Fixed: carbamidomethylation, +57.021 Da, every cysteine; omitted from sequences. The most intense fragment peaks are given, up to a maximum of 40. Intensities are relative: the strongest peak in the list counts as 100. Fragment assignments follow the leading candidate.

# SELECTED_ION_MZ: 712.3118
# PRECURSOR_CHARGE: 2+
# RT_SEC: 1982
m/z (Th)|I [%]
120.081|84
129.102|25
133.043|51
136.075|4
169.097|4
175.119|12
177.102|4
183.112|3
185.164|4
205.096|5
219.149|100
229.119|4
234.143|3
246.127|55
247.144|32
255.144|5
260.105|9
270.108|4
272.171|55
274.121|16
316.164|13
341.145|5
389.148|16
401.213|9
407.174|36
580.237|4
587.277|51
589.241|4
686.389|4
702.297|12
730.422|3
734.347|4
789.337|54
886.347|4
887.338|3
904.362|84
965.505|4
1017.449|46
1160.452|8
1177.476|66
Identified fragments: 175.119 = y1 | 272.171 = y2 | 401.213 = y3 | 587.277 = y5 | 702.297 = y6 | 789.337 = y7 | 904.362 = y8 | 1017.449 = y9 | 1177.476 = y10 | 589.241 = y10^2+ | 247.144 = b2 | 407.174 = b3 | 255.144 = y2-NH3 | 886.347 = y8-H2O | 887.338 = y8-NH3 | 1160.452 = y10-NH3 | 580.237 = y10-H2O^2+ | 219.149 = a2 | 229.119 = int. LD | 246.127 = int. CL-CO | 260.105 = int. VC | 274.121 = int. CL | 389.148 = int. CLD | 120.081 = immonium F | 133.043 = immonium C(cam)
Potential peptides:
- FVCLDSDGEEPR (confidence 99%)
Modified residues: only the fixed ones
Molecular formula: C59H90N16O23S
Theoretical neutral mass: 1422.6085 Da
Share of listed intensity explained: 90%
Bonds covered: 9 of 11
Protein: E1 ubiquitin-activating enzyme (TGGT1_290290, S7UQ93)
Neutral mass: 1422.609 Da
Order taken from the database: F1-V2, G8-E9

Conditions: The sample was prepared from Toxoplasma gondii GT1. The protease here was trypsin. The mass spectrometer was Q Exactive Plus.